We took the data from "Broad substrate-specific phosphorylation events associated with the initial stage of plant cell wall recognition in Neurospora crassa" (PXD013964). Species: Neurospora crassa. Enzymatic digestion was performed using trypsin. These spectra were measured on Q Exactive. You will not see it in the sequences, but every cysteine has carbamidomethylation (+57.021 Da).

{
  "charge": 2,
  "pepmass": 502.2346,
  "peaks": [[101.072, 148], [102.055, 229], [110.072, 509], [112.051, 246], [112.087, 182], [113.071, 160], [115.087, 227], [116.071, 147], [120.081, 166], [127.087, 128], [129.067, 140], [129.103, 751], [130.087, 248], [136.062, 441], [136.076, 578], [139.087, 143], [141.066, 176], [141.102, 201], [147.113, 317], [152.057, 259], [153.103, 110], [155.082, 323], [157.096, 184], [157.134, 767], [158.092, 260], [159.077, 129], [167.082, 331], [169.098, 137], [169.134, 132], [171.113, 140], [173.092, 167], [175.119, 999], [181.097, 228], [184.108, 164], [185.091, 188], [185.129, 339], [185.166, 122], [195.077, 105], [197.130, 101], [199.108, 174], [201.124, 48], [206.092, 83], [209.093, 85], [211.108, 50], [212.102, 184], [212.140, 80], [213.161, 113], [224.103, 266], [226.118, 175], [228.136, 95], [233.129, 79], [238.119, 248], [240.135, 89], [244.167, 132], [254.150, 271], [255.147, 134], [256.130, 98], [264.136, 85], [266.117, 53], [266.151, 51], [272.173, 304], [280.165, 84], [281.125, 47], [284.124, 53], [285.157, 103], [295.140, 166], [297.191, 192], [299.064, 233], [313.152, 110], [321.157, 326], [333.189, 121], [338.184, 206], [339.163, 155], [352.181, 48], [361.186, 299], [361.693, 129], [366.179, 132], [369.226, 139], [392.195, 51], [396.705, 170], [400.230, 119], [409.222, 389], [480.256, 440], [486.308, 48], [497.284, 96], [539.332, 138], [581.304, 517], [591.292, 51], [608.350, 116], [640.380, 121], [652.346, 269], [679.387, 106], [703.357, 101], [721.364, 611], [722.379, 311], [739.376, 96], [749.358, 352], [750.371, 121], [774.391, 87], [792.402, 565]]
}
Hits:
1) LAS(ph)ATAAYR, near certain, 99%
Modifications: phosphorylation on S3 | Elemental formula: C40H67N12O16P | Monoisotopic mass: 1002.4536 Da | Precursor mass error: +1.1 ppm | Explained intensity: 35% | Bonds covered: 7 of 8 | Protein: mRNA 3'-end-processing protein rna-14 (rna-14, Q7S1Y0) | Residues: 1099-1107 | Neutral mass: 1002.455 Da
Annotation: imm R-NH3 at 112.087; imm Y at 136.076; a2+ at 157.134; y1-NH3+ at 158.092; y1+ at 175.119; b2+ at 185.129; b3-H3PO4+ at 254.150; y2-NH3+ at 321.157; y2+ at 338.184; y7-H3PO4++ at 361.186; y3-NH3+ at 392.195; y8-H3PO4++ at 396.705; y3+ at 409.222; y4+ at 480.256; y5+ at 581.304; y6+ at 652.346; y7-H3PO4+ at 721.364; y8-H3PO4+ at 792.402